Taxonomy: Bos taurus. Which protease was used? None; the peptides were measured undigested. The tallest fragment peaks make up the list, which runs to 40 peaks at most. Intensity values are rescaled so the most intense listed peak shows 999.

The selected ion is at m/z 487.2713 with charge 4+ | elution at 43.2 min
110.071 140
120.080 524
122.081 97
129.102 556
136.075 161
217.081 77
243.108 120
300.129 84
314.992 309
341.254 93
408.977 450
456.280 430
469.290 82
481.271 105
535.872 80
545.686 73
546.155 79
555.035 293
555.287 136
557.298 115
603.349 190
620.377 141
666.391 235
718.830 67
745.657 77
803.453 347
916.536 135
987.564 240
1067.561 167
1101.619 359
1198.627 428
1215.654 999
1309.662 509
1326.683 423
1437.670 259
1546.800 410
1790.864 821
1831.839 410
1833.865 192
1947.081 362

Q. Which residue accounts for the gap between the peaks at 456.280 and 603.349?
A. Observed difference: 147.069. Matching residue: phenylalanine (F). Residue mass: 147.068.

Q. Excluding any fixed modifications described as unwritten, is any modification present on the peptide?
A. No, none.

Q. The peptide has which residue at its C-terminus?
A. That is lysine (K).

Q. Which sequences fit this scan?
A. KVLDFQNNAIHYISRK
Probability: 99%
Other possibilities: none in contention

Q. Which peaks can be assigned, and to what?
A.
m/z 666.391: y(5)+
m/z 803.453: y(6)+ +H
m/z 916.536: y(7)+ +I
m/z 987.564: y(8)+ +A
m/z 1101.619: y(9)+ +N
m/z 1215.654: y(10)+ +N
m/z 341.254: b(3)+ +KVL
m/z 456.280: b(4)+ +D
m/z 603.349: b(5)+ +F
m/z 129.102: y(1)-H2O+
m/z 1198.627: y(10)-NH3+
m/z 1326.683: y(11)-NH3+
m/z 243.108: int QN
m/z 300.129: int NNA
m/z 110.071: immonium H
m/z 120.080: immonium F
m/z 136.075: immonium Y

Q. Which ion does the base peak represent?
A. The ion at m/z 1215.654 is y(10)+, corresponding to the last 10 residues (NNAIHYISRK), charge 1+.

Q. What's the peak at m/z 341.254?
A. The ion b(3)+ gives the peak at m/z 341.254; it corresponds to the first 3 residues (KVL), charge 1+.

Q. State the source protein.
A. CD180 antigen (CD180, F1MFI2), residues 176 to 191.

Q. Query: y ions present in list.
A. y5, y6, y7, y8, y9 and y10.